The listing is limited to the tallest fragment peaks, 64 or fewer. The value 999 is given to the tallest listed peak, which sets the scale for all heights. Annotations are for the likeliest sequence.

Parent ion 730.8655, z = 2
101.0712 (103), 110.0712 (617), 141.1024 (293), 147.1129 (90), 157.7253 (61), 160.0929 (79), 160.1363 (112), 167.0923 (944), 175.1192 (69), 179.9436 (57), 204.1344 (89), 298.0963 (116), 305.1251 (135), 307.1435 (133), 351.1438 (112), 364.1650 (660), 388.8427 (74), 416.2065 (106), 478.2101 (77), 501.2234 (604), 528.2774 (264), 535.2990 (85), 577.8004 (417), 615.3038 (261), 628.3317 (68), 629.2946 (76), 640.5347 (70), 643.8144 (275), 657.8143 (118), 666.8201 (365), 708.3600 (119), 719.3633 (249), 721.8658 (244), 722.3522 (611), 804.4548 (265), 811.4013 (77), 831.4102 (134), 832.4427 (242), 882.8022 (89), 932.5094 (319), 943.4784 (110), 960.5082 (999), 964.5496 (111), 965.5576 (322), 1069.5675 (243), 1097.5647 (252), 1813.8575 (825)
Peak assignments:
| m/z | ion |
|---|---|
| 147.1129 | y1 |
| 307.1435 | y2 |
| 501.2234 | y3 |
| 719.3633 | b6 |
| 832.4427 | b7 |
| 960.5082 | b8 |
| 577.8004 | b9(2+) |
| 657.8143 | b10(2+) |
| 943.4784 | b8-17 |
| 804.4548 | a7 |
| 932.5094 | a8 |
| 721.8658 | prec-18(2+) |
| 722.3522 | prec-17(2+) |
| 101.0712 | imm(Q) |
| 110.0712 | imm(H) |
Best hit: RLGMFNIQH(+57.02)C(+57.02)K
Match confidence: 0.85
Also possible: RLGMFNIQHC(+57.02)K(+57.02) (confidence 0.05)
Same sequence; the site is what is uncertain.
Theoretical neutral mass: 1459.7177 Da
Error: -0.8 ppm
Bond coverage: 5 of 10
From protein: Alpha-1-antitrypsin (SERPINA1, P01009)
Protein positions: 247-257
Observed mass: 1459.716 Da
Order not fixed by the main ion series: R1-N6

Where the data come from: The biological source of the sample is Homo sapiens. Experimental condition: material: cerebrospinal fluid. The protein sample was treated with trypsin for digestion. Instrument = Q Exactive. The peak lists were processed by MaxQuant, which moves fragments of known charge to their 1+ m/z.